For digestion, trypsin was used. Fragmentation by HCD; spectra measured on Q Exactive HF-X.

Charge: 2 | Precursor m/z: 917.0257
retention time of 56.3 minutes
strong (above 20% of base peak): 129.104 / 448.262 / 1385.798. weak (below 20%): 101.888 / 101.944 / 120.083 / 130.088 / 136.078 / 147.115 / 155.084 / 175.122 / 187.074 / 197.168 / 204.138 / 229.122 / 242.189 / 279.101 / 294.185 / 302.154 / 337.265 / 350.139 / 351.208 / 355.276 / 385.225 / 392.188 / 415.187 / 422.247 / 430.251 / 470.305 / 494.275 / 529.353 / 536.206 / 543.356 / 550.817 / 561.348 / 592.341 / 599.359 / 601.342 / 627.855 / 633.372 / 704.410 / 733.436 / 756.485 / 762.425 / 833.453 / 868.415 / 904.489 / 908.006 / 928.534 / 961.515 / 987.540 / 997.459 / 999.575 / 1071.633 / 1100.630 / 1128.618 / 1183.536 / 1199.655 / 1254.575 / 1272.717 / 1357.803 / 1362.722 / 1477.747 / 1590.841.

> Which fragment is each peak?
147.115: y1 | 294.185: y2 | 351.208: y3 | 448.262: y4 | 561.348: y5 | 733.436: y7 | 1071.633: y10 | 385.225: b3 | 599.359: b5 | 762.425: b6 | 987.540: b8 | 494.275: b8^2 | 1100.630: b9 | 550.817: b9^2 | 601.342: b10^2 | 1272.717: b11 | 1385.798: b12 | 129.104: y1-H2O | 130.088: y1-NH3 | 430.251: y4-H2O | 592.341: b10-H2O^2 | 627.855: b11-H2O^2 | 1357.803: a12 | 155.084: int(PG) | 229.122: int(LD) | 302.154: int(PGF) | 120.083: imm(F) | 136.078: imm(Y)

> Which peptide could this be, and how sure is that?
RLDTIYPQITAIPGFK
Chance of being right: 0.90
Looks chimeric with: KLLDYAEAGDNIGALLR, charge 2, m/z 916.51; its peaks: 175.122: y1 | 242.189: b2 | 355.276: b3 | 470.305: b4 | 529.353: y5 | 633.372: b5 | 704.410: b6 | 756.485: y7 | 833.453: b7 | 904.489: b8 | 928.534: y9 | 961.515: b9 | 999.575: y10 | 1128.618: y11 | 1199.655: y12 | 1362.722: y13 | 1477.747: y14 | 1590.841: y15